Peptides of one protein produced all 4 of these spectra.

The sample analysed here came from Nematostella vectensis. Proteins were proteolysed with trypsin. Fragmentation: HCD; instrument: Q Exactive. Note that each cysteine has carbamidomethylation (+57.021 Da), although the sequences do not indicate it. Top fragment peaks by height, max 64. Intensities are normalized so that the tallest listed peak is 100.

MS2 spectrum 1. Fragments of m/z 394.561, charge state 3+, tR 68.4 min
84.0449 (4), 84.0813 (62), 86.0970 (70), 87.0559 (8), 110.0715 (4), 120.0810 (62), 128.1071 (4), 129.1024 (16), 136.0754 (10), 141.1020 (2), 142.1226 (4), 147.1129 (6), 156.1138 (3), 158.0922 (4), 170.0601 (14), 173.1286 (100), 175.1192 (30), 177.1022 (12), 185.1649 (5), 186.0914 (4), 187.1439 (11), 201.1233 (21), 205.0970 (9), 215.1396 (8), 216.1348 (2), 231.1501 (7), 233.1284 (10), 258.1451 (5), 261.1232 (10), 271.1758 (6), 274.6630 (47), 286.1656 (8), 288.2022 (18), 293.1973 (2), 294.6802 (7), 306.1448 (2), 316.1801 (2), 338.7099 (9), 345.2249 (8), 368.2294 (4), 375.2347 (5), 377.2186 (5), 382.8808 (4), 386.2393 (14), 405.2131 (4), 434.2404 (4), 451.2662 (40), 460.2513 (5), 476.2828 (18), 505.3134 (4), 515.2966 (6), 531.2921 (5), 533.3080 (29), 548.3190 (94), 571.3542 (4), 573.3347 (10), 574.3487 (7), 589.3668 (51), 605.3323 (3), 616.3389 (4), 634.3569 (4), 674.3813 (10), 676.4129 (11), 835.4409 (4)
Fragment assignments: 175.1192 y(1) +R; 288.2022 y(2) +L; 451.2662 y(3) +Y; 548.3190 y(4) +P; 274.6630 y(4)^2; 216.1348 b(2) +KS; 386.2393 b(4) +LG; 533.3080 b(5) +F; 634.3569 b(6) +T; 158.0922 y(1)-NH3; 271.1758 y(2)-NH3; 434.2404 y(3)-NH3; 531.2921 y(4)-NH3; 316.1801 y(5)-H2O^2; 835.4409 y(7)-H2O; 368.2294 b(4)-H2O; 515.2966 b(5)-H2O; 616.3389 b(6)-H2O; 505.3134 a(5); 173.1286 SL-CO internal; 177.1022 GF-CO internal; 201.1233 SL internal; 205.0970 GF internal; 233.1284 PY-CO internal; 258.1451 SLG internal; 261.1232 PY internal; 306.1448 GFT internal; 405.2131 SLGF internal; 84.0813 Imm-K-NH3; 86.0970 Imm-L/I; 120.0810 Imm-F; 136.0754 Imm-Y
Possible identities:
#1 KSLGFTPYLR (confidence 0.99)

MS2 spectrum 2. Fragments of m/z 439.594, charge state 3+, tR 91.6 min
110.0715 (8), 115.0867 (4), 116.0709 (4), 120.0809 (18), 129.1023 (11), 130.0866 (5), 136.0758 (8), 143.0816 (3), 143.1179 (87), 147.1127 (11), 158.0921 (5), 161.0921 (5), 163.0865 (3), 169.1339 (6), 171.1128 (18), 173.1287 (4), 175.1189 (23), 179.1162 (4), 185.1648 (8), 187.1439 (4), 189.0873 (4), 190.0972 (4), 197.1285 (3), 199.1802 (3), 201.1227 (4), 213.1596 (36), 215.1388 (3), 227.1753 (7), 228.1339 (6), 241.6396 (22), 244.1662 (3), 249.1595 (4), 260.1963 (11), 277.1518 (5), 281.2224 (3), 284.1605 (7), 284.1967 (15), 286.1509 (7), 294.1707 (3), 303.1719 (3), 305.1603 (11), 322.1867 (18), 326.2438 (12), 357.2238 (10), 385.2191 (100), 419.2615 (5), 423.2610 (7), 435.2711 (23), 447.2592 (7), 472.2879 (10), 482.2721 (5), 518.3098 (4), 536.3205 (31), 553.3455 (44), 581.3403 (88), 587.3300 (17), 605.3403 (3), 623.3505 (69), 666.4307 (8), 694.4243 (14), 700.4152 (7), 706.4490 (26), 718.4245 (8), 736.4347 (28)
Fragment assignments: 175.1189 y(1) +R; 322.1867 y(2) +F; 435.2711 y(3) +L; 536.3205 y(4) +T; 623.3505 y(5) +S; 736.4347 y(6) +L; 286.1509 b(2) +RE; 385.2191 b(3) +V; 482.2721 b(4) +P; 241.6396 b(4)^2; 581.3403 b(5) +V; 694.4243 b(6) +L; 158.0921 y(1)-NH3; 305.1603 y(2)-NH3; 518.3098 y(4)-H2O; 605.3403 y(5)-H2O; 303.1719 y(5)-H2O^2; 718.4245 y(6)-H2O; 357.2238 a(3); 553.3455 a(5); 666.4307 a(6); 161.0921 ST-CO internal; 169.1339 VP-CO internal; 173.1287 LS-CO internal; 185.1648 VL-CO internal; 187.1439 TL-CO internal; 189.0873 ST internal; 197.1285 VP internal; 201.1227 LS internal; 213.1596 VL internal; 215.1388 TL internal; 120.0809 Imm-F
Possible identities:
#1 REVPVLSTLFR (confidence 0.99)

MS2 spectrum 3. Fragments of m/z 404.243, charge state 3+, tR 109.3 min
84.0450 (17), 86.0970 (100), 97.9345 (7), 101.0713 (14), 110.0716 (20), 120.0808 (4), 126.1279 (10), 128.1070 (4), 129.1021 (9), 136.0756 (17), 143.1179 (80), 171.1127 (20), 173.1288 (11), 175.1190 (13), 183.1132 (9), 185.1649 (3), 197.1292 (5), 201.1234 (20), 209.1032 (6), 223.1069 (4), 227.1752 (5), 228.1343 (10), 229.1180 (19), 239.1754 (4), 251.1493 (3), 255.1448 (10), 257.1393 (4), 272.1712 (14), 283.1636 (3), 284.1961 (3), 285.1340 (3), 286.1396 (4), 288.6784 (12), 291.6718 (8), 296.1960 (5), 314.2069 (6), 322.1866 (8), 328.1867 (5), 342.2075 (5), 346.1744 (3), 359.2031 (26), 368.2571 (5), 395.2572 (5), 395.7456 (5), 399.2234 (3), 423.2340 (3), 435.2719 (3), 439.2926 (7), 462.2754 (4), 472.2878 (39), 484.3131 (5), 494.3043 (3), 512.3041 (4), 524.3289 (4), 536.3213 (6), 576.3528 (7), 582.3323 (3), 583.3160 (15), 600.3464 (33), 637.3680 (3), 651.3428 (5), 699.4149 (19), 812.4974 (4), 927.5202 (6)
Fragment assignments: 175.1190 y(1) +R; 272.1712 y(2) +P; 359.2031 y(3) +S; 472.2878 y(4) +I; 600.3464 y(5) +Q; 699.4149 y(6) +V; 812.4974 y(7) +L; 927.5202 y(8) +N[+0.9840]; 171.1127 b(2) +GI; 284.1961 b(3) +L; 399.2234 b(4) +N[+0.9840]; 512.3041 b(5) +L; 255.1448 y(2)-NH3; 228.1343 y(4)-NH3^2; 582.3323 y(5)-H2O; 583.3160 y(5)-NH3; 291.6718 y(5)-H2O^2; 143.1179 a(2); 484.3131 a(5); 173.1288 IS-CO internal; 183.1132 IS-H2O internal; 201.1234 IS internal; 227.1752 IL internal; 229.1180 LN[+0.9840] internal; 328.1867 N[+0.9840]LV internal; 84.0450 Imm-Q-NH3; 86.0970 Imm-L/I; 101.0713 Imm-Q
Possible identities:
#1 GILN[+0.9840]LVQISPR (confidence 0.99)

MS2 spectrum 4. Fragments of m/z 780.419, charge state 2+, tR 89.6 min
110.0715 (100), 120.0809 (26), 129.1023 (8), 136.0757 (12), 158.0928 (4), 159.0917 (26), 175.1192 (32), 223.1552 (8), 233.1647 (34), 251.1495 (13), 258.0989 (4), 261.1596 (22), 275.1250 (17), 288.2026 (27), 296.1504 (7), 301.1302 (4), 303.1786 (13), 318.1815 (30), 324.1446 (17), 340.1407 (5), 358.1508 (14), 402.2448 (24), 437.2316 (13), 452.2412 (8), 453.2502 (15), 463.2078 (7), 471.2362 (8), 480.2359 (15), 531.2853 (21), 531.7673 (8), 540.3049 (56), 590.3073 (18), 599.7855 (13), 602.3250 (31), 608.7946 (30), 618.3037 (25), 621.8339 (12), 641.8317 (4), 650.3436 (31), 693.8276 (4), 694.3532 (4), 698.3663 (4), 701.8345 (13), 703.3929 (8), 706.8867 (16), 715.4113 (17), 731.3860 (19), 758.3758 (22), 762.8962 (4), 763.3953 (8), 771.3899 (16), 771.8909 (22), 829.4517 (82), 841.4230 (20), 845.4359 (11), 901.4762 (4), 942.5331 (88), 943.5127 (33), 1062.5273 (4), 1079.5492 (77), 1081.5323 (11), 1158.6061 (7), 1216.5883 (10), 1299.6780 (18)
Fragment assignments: 175.1192 y(1) +R; 303.1786 y(3) +GA; 402.2448 y(4) +V; 531.2853 y(5) +E; 602.3250 y(6) +A; 715.4113 y(7) +I; 829.4517 y(8) +N; 942.5331 y(9) +L; 540.3049 y(10)^2 +H; 621.8339 y(11)^2 +Y; 1299.6780 y(12) +G; 650.3436 y(12)^2; 706.8867 y(13)^2 +L; 261.1596 b(2) +FL; 318.1815 b(3) +G; 618.3037 b(5) +YH; 731.3860 b(6) +L; 845.4359 b(7) +N; 1158.6061 b(10) +IAE; 158.0928 y(1)-NH3; 641.8317 y(12)-NH3^2; 698.3663 y(13)-NH3^2; 233.1647 a(2); 590.3073 a(5); 703.3929 a(6); 223.1552 HL-CO internal; 251.1495 HL internal; 301.1302 YH internal; 358.1508 GYH internal; 471.2362 LGYH internal; 110.0715 Imm-H; 120.0809 Imm-F; 136.0757 Imm-Y
Possible identities:
#1 FLGYHLNIAEVGAR (confidence 0.99)

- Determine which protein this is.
  Vitellogenin (NEMVEDRAFT_v1g205229, A7S177).

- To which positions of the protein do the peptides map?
  GILNLVQISPR (206-216), KSLGFTPYLR (285-294), FLGYHLNIAEVGAR (754-767), REVPVLSTLFR (1093-1103).

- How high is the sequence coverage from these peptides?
  46 of 1488 amino acid residues (3%).